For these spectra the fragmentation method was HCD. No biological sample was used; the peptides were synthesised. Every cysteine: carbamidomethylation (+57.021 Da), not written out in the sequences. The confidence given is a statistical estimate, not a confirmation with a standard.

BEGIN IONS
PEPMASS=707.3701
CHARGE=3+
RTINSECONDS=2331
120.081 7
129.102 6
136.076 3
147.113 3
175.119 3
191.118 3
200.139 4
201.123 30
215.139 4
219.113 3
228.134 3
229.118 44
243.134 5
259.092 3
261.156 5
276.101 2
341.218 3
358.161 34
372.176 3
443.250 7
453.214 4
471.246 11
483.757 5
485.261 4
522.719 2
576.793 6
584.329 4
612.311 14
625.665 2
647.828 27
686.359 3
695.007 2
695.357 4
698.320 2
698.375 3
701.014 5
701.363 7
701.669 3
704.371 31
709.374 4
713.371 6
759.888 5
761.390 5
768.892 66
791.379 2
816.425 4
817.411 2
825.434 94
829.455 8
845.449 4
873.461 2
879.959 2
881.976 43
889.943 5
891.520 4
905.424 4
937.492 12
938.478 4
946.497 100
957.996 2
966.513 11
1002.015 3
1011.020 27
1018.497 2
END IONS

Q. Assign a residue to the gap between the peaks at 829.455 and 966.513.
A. The gap comes to 137.058. The residue that fits is histidine (H), residue mass 137.059.

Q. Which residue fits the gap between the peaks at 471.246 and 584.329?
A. Subtraction gives 113.083, which matches the residue mass of leucine or isoleucine (L/I) (113.084).

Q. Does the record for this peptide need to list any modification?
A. No, nothing to report.

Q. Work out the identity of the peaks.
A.
| m/z | ion |
|---|---|
| 147.113 | y1 |
| 261.156 | y2 |
| 829.455 | y7 |
| 966.513 | y8 |
| 483.757 | y8++ |
| 576.793 | y10++ |
| 612.311 | y11++ |
| 647.828 | y12++ |
| 704.371 | y13++ |
| 768.892 | y14++ |
| 825.434 | y15++ |
| 881.976 | y16++ |
| 946.497 | y17++ |
| 1011.020 | y18++ |
| 229.118 | b2 |
| 358.161 | b3 |
| 471.246 | b4 |
| 584.329 | b5 |
| 713.371 | b6 |
| 129.102 | y1-H2O |
| 759.888 | y14-H2O++ |
| 816.425 | y15-H2O++ |
| 873.461 | y16-NH3++ |
| 937.492 | y17-H2O++ |
| 1002.015 | y18-H2O++ |
| 695.357 | b6-H2O |
| 201.123 | a2 |
| 443.250 | a4 |
| 701.363 | precursor-H2O+++ |
| 215.139 | EI-CO internal |
| 243.134 | EI internal |
| 259.092 | EE internal |
| 372.176 | EEI internal |
| 485.261 | EEIL internal |

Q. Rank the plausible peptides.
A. VEEILELAAADHPLSRDNK (very strong, 99%)